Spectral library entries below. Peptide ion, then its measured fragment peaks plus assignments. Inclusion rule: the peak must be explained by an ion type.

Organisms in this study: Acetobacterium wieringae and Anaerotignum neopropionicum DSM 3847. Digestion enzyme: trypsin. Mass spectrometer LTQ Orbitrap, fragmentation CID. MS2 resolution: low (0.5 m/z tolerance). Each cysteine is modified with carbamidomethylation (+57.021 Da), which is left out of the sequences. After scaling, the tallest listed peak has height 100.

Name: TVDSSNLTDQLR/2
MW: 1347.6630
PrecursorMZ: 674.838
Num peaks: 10
288.3 17 y2
375.3 22 a4
517.6 36 y9++
632.4 72 y5
666.1 100 precursor-H2O++
699.4 30 b7-H2O
745.5 8 y6
859.5 15 y7
1033.5 32 y9
1148.6 31 y10
Conf.: near certain

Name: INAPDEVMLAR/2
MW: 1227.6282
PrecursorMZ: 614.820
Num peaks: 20
211.2 3 b2-NH3
228.1 12 b2
246.2 3 y2
281.1 2 b3-H2O
299.1 17 b3
465.8 10 y8++
490.3 12 y4
501.5 33 y9++
558.3 4 y10++
589.3 6 y5
605.6 10 precursor-H2O++
640.4 3 b6
718.4 4 y6
722.4 4 b7-NH3
739.5 4 b7
833.5 5 y7
930.5 100 y8
966.4 2 b9-NH3
1001.5 36 y9
1054.4 4 b10
Conf.: near certain

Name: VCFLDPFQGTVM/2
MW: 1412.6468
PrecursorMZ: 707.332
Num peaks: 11
242.1 6 b2-H2O
520.3 12 b4
635.3 94 b5
697.9 40 precursor-H2O++
779.4 100 y7
876.5 9 y8-H2O
879.5 13 b7
894.3 48 y8
1007.3 31 b8 or y9
1147.4 15 b10-H2O
1165.4 16 b10
Conf.: near certain

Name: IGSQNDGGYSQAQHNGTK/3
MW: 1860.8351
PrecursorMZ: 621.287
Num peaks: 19
419.4 4 y4
485.7 5 y9++
556.4 6 y5
557.6 2 y5 iso1
564.8 34 y16+++
595.8 6 y11++
598.2 5 b6-NH3
624.3 6 y12++
681.9 41 y13++
684.4 3 y6
730.1 13 y14-H2O++ or y14-NH3++
738.8 60 y14++
755.5 8 y7
756.3 2 y7 iso1
803.2 15 y15++
846.7 67 y16++
866.1 27 y17-H2O++
874.9 100 y17++
1247.5 4 y12
Conf.: near certain

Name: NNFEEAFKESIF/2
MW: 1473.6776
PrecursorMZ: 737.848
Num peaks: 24
279.0 3 y2
376.2 11 b3
505.2 7 b4
598.8 17 b10++
605.3 13 y5-H2O
623.3 42 y5
624.2 4 y5 iso1
634.3 11 b5
655.3 100 b11++
688.3 18 b6-NH3
705.4 15 b6
728.6 19 precursor-H2O++
770.2 21 y6
835.4 28 b7-NH3
841.4 17 y7
852.3 48 b7
970.5 12 y8
980.4 12 b8
1109.5 16 b9
1178.5 37 b10-H2O
1196.5 43 b10
1246.4 11 y10
1291.6 4 b11-H2O
1309.5 21 b11
Conf.: near certain